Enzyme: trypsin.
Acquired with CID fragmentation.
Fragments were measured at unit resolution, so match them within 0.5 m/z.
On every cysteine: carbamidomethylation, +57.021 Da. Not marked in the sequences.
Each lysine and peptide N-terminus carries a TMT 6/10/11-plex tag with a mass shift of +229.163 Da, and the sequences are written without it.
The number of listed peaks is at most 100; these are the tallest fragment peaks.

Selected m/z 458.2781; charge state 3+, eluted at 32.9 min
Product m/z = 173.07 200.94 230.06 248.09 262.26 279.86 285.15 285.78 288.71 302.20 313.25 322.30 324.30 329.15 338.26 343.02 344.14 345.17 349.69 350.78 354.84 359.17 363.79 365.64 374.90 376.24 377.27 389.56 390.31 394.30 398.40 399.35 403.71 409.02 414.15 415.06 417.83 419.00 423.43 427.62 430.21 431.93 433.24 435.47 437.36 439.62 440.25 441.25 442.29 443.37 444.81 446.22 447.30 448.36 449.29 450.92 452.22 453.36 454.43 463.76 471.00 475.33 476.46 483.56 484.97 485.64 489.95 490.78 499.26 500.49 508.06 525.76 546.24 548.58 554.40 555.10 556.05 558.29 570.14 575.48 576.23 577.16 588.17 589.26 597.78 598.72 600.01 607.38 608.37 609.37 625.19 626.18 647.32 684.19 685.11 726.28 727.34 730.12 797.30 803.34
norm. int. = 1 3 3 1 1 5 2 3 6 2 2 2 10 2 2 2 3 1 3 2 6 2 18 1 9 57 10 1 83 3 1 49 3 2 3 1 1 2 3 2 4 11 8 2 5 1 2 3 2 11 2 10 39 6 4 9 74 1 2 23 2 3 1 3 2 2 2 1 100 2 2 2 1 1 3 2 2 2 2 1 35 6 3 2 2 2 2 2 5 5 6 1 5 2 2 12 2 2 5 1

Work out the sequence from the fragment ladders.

Neutral mass 1371.812 Da (precursor m/z 458.2781, 3+).

From a start of water plus a proton (19.018), the y ions read from the C-terminal end:
y1 376.24: +357.22 = K(+229.16)
y2 447.30: +71.06 = A
y3 576.23: +128.93 = E
y4 647.32: +71.09 = A
Spacing between the final y ion and MH+: 725.50 = residues left unassigned

b fragments, read from the N-terminus, starting with one proton (1.007):
b1 329.15: +328.14 = V with the terminal +229.16
b(n) 625.19: +296.04 = residues left unassigned
b(n) 726.28: +101.09 = T
b(n) 797.30: +71.02 = A
Gap between the last b ion and the whole peptide (MH+, less water): 557.51 = residues left unassigned

Putting the steps together: V(296.04 Da)TAEAK. This is not a full sequence.

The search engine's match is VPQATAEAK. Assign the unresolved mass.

PQA weighs 296.148, for the gap of 296.04.
The whole peptide comes to 1371.813 Da, against 1371.812 measured.

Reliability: confident, 99%
Annotated peaks: y1 = 376.24 | y2 = 447.30 | y3 = 576.23 | y4 = 647.32 | y4(2+) = 324.30 | y5(2+) = 374.90 | b1 = 329.15 | b4 = 625.19 | b5 = 726.28 | b5(2+) = 363.79 | b6 = 797.30 | b6(2+) = 399.35 | b7(2+) = 463.76 | b8(2+) = 499.26 | b6-H2O(2+) = 390.31 | p-H2O(3+) = 452.22 | y1 isotope = 377.27 | y2 isotope = 448.36 | y3 isotope = 577.16 | b4 isotope = 626.18 | b5 isotope = 727.34